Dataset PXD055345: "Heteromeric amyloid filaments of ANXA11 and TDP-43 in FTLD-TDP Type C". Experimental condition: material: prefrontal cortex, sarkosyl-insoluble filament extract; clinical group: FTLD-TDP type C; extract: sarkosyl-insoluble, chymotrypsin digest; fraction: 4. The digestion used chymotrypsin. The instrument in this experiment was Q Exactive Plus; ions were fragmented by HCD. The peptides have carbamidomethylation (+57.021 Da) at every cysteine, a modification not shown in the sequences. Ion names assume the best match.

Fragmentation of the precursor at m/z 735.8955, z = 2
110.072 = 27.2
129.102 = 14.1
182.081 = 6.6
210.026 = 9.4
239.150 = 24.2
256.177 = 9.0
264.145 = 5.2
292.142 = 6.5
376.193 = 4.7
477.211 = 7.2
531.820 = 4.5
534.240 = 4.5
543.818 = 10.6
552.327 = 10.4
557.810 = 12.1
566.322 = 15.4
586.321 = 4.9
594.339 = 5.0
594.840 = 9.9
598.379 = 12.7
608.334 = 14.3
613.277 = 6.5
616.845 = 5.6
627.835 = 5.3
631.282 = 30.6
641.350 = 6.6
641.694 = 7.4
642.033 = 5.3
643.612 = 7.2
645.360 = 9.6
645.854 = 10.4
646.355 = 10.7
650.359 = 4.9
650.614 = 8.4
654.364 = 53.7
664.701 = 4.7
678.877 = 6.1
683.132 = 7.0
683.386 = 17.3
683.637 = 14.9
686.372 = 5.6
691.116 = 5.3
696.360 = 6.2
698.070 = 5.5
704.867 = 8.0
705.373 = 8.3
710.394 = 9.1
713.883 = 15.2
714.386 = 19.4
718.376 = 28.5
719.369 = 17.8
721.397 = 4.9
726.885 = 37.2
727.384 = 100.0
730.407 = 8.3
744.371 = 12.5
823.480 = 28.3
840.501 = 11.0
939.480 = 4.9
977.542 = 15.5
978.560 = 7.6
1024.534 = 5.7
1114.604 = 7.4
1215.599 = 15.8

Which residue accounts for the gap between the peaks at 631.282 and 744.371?
Subtraction gives 113.089, which matches the residue mass of leucine or isoleucine (L/I) (113.084).

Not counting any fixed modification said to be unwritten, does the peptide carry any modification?
Nope.

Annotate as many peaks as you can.
110.072 imm(H), 182.081 y1, 239.150 b2-NH3, 256.177 b2, 292.142 PGH internal, 477.211 y4, 534.240 y5, 557.810 b10-NH3++, 566.322 b10++, 598.379 b5, 608.334 b11-NH3++, 613.277 y6-H2O, 616.845 b11++, 631.282 y6, 645.360 b12++, 686.372 y12++, 710.394 b6-NH3, 726.885 p-H2O++, 727.384 p-NH3++, 744.371 y7, 823.480 b7-NH3, 840.501 b7, 977.542 b9-NH3, 1114.604 b10-NH3, 1215.599 y11

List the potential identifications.
VRVSRELPGHTGY
Probability: 0.99

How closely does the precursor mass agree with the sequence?
Error +1.7 ppm vs. calculated m/z 735.8942.

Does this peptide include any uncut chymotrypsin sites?
Missed sites: 0.